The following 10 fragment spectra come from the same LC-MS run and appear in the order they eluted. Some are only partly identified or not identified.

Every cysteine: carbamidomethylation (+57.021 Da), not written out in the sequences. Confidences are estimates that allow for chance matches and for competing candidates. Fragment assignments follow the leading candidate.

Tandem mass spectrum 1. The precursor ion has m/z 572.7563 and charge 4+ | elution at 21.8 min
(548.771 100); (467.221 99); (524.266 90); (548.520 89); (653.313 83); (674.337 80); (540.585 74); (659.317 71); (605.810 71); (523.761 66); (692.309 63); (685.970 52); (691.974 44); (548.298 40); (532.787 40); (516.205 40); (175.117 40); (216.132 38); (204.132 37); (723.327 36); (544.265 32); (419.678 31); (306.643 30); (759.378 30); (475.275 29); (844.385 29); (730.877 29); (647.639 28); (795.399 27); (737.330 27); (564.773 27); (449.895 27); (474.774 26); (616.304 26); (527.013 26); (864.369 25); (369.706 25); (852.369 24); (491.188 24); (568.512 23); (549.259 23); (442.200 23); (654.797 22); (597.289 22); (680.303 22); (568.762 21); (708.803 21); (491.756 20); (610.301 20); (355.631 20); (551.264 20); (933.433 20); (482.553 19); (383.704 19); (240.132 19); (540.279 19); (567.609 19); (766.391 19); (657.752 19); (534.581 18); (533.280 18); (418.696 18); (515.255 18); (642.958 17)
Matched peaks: none
Peptide call: no reliable match

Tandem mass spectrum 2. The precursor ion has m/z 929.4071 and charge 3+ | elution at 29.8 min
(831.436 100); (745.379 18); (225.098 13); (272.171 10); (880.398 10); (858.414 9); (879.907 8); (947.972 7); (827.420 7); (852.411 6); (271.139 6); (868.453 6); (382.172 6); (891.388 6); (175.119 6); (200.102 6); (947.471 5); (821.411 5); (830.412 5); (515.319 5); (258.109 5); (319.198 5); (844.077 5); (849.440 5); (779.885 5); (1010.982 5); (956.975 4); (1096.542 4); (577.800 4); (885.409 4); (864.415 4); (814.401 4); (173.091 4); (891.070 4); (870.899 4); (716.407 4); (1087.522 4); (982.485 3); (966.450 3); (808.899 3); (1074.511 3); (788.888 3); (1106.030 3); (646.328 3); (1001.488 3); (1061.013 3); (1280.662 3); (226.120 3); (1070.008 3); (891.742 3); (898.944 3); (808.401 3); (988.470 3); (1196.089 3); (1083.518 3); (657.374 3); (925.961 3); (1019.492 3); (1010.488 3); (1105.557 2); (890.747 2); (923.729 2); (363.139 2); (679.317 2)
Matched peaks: 175.119 (y1 +R) | 827.420 (y7) | 577.800 (y11^2) | 646.328 (y12^2 +H) | 745.379 (y14^2 +PT) | 200.102 (b2 +QA) | 271.139 (b3 +A) | 779.885 (y15-H3PO4^2) | 830.412 (y16-H3PO4^2) | 898.944 (y17-H3PO4^2) | 947.471 (y18-H3PO4^2) | 1019.492 (y20-H3PO4^2) | 382.172 (b4-NH3) | 923.729 (parent-NH3^3) | 947.972 (y18-H3PO4^2 M+1)
Peptide call: QAAQAT[Phospho]GSPHTS[Phospho]PTHGGGRPMPMPVR - fair / QAAQATGS[Phospho]PHTS[Phospho]PTHGGGRPMPMPVR - speculative
The peaks do not settle the modification site.

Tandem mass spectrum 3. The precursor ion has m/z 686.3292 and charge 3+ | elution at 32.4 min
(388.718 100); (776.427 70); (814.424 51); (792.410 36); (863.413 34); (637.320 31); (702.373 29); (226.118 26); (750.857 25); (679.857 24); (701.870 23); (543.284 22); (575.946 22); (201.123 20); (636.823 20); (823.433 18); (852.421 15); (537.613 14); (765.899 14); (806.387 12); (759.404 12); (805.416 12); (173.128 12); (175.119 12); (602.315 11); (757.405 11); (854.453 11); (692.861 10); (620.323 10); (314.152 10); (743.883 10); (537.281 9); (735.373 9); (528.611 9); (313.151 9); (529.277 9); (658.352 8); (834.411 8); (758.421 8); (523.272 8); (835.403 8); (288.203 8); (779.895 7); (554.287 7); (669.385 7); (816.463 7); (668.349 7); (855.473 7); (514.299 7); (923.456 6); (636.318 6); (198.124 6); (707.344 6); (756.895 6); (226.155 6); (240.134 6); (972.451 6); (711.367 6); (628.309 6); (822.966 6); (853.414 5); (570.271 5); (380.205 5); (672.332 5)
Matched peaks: 175.119 (y1 +R) | 776.427 (y6) | 388.718 (y6^2) | 707.344 (y12^2) | 750.857 (y13^2 +S) | 863.413 (y15^2 +PQ) | 575.946 (y15^3) | 972.451 (y17^2 +SM) | 201.123 (b2 +LS) | 759.404 (y6-NH3) | 380.205 (y6-NH3^2) | 658.352 (y12-H3PO4^2) | 701.870 (y13-H3PO4^2) | 765.899 (y14-H3PO4^2) | 814.424 (y15-H3PO4^2) | 923.456 (y17-H3PO4^2) | 314.152 (b3-H2O) | 173.128 (a2) | 198.124 (int(PQ-CO)) | 226.118 (int(PQ)) | 313.151 (int(PQS)) | 602.315 (int(PPHNR)) | 702.373 (y13-H3PO4^2 M+1)
Peptide call: LSMPQSAAVNTT[Phospho]PPHNRR - fair / LSMPQSAAVNT[Phospho]TPPHNRR - speculative
The peaks do not settle the modification site.

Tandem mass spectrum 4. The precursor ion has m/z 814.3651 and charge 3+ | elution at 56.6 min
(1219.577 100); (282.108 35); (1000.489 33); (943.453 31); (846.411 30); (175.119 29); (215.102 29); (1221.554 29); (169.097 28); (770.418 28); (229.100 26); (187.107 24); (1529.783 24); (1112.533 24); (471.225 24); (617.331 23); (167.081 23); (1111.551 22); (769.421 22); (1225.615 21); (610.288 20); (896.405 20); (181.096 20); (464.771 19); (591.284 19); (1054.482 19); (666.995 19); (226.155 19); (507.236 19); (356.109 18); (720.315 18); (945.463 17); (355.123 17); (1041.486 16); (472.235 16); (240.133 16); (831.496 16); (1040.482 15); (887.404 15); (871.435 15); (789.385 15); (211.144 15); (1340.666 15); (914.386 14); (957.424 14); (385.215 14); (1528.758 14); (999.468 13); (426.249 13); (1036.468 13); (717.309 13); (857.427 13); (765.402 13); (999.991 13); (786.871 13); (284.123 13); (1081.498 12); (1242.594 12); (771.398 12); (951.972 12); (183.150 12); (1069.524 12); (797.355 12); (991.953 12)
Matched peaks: 175.119 (y1 +R) | 617.331 (y6) | 789.385 (y8 +GD) | 846.411 (y9 +G) | 943.453 (y10 +P) | 472.235 (y10^2) | 215.102 (b2 +VD) | 1111.551 (y12-H3PO4) | 187.107 (a2)
Peptide call: VDMPCSSKVDIVS[Phospho]PGGDNAGSLR - fair

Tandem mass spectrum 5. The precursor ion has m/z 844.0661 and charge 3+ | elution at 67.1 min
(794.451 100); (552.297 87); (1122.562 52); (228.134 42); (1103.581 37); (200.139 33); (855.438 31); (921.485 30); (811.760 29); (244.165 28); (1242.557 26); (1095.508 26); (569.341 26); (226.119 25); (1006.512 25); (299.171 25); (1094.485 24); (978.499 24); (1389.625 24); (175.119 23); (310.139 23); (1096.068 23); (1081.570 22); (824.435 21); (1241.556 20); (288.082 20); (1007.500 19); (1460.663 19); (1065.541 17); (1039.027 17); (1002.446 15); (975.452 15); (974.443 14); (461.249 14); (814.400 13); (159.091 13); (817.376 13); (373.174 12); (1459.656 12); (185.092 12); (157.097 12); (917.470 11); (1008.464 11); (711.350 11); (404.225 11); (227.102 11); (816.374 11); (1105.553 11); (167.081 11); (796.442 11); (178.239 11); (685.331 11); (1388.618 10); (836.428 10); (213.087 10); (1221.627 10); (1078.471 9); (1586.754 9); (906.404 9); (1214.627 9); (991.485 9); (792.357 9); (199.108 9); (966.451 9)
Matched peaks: 175.119 (y1 +R) | 569.341 (y5) | 794.451 (y7 +PQ) | 1103.581 (y10 +PPD) | 552.297 (y10^2) | 226.119 (b3 +GAP) | 228.134 (y4-NH3^2) | 310.139 (int(PPD))
Peptide call: GAPAPS[Phospho]PPTS[Phospho]PPPLPPDPQPSPLR - fair / GAPAPSPPT[Phospho]S[Phospho]PPPLPPDPQPSPLR - speculative / GAPAPS[Phospho]PPT[Phospho]SPPPLPPDPQPSPLR - speculative
The peaks do not settle the modification site.

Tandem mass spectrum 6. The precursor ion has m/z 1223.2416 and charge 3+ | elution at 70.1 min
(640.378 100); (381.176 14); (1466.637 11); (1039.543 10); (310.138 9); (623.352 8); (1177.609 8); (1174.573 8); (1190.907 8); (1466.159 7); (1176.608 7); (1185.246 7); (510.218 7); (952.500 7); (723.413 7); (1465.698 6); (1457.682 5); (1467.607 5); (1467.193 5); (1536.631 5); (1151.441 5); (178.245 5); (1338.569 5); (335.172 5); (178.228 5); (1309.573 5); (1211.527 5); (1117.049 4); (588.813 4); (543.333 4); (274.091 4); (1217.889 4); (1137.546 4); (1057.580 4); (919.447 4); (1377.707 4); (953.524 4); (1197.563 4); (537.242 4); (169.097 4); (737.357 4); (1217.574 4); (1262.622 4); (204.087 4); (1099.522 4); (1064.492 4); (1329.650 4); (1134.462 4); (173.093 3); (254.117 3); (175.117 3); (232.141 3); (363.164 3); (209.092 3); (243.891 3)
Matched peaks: 175.117 (y1 +R) | 232.141 (y2 +G) | 543.333 (y5 +PLT) | 640.378 (y6 +P) | 1137.546 (y11) | 209.092 (b2 +[Gln->pyro-Glu]-QP) | 310.138 (b3 +T) | 381.176 (b4 +A) | 510.218 (b5 +E) | 1151.441 (b12) | 1197.563 (b24^2) | 623.352 (y6-NH3) | 723.413 (y7-H3PO4) | 1039.543 (y11-H3PO4) | 1176.608 (y12-H3PO4) | 588.813 (y12-H3PO4^2) | 1457.682 (y14-NH3) | 952.500 (y19-H3PO4^2) | 363.164 (b4-H2O) | 1536.631 (b16-NH3) | 1465.698 (b30-H3PO4^2) | 1217.574 (parent-NH3^3) | 173.093 (int(TA)) | 1177.609 (y12-H3PO4 M+1)
Peptide call: [Gln->pyro-Glu]-QPTAEGSGSDTHSVESLTAQNLSLHSGTAT[Phospho]PPLTGR - fair / [Gln->pyro-Glu]-QPTAEGSGSDTHSVESLTAQNLSLHS[Phospho]GTATPPLTGR - speculative
The peaks do not settle the modification site.

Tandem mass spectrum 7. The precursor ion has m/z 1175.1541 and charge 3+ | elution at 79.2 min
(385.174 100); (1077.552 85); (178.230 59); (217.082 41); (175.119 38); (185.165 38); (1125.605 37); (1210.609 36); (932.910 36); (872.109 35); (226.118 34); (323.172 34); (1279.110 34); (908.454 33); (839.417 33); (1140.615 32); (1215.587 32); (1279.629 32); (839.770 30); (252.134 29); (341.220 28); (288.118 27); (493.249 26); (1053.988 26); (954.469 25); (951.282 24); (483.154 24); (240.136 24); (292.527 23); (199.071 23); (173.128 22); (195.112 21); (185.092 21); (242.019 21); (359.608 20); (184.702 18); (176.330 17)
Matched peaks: none
Peptide call: no confident match

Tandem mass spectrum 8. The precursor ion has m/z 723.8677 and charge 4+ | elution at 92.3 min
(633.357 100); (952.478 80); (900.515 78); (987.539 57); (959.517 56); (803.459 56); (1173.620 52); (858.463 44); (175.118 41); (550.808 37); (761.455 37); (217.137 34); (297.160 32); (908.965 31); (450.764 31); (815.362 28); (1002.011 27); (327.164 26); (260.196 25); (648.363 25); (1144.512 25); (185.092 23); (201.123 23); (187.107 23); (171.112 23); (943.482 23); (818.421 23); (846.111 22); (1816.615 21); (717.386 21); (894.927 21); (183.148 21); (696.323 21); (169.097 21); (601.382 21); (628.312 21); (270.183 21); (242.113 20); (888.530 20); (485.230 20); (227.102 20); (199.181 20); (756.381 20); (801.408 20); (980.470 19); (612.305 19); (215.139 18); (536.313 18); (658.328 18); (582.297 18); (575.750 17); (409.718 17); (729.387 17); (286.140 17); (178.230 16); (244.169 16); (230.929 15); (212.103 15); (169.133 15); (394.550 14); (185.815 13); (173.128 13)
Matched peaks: 260.196 (y2 +LK) | 536.313 (y4 +EF) | 633.357 (y5 +P) | 803.459 (y7 +AV) | 900.515 (y8 +P) | 450.764 (y8^2) | 987.539 (y9 +S) | 187.107 (b2 +VS) | 815.362 (b8) | 169.097 (b2-H2O) | 327.164 (b4-H3PO4) | 717.386 (b8-H3PO4) | 286.140 (int(STP))
Peptide call: VSAS[Phospho]PPPVTASTPAQFTSVSPAVPEFLK - fair / VS[Phospho]ASPPPVTASTPAQFTSVSPAVPEFLK - speculative
The peaks do not settle the modification site.

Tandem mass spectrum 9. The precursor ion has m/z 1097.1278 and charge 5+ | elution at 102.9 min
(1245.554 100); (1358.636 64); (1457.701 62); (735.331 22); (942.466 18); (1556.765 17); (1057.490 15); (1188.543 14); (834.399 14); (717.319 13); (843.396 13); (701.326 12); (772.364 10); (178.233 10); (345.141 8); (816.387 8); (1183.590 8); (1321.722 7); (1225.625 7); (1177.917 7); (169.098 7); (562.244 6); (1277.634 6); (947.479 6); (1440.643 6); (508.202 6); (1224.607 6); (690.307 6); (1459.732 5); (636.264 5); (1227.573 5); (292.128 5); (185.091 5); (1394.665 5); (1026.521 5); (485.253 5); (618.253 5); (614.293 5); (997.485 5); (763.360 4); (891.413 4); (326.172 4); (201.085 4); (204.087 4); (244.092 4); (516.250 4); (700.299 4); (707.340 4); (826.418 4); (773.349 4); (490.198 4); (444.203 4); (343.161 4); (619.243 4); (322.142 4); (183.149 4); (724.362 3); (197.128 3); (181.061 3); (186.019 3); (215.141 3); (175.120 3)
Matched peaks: none
Peptide call: unidentified
Some peaks fit a peptide that may have been co-isolated: AGYTDQVVIGMDVAASEFYR, 2+, precursor 1096.52. Ions: 175.120 (y1) | 292.128 (b3) | 485.253 (y3) | 508.202 (b5) | 614.293 (y4) | 636.264 (b6) | 701.326 (y5) | 735.331 (b7) | 772.364 (y6) | 834.399 (b8) | 843.396 (y7) | 942.466 (y8) | 947.479 (b9) | 1057.490 (y9) | 1188.543 (y10) | 1245.554 (y11) | 1358.636 (y12) | 1457.701 (y13)

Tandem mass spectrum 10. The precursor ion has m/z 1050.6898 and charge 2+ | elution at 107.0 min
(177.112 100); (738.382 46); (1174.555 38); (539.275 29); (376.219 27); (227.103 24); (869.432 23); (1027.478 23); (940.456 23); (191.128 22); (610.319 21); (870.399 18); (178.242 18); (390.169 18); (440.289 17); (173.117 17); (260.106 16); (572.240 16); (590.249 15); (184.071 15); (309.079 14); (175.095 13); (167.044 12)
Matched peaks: none
Peptide call: none found
Some peaks fit a peptide that may have been co-isolated: NNPEYSSFFGVMGASSAMVFSAMGAAYGTAK, 3+, precursor 1050.81. Ions: 376.219 (y4) | 610.319 (y6) | 738.382 (y8) | 940.456 (y10) | 1174.555 (y12)

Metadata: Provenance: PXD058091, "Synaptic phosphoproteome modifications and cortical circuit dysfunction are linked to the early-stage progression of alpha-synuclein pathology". The sample was sourced from Mus musculus. Sample details: strain: C57; material: sensorimotor cortex homogenate; treatment: alpha-synuclein preformed fibrils; time: 3 months post-injection; extract: phosphopeptide enrichment (PolyMAC). The peptides come from proteins digested with trypsin. Run on Orbitrap Fusion Lumos, fragmented with HCD.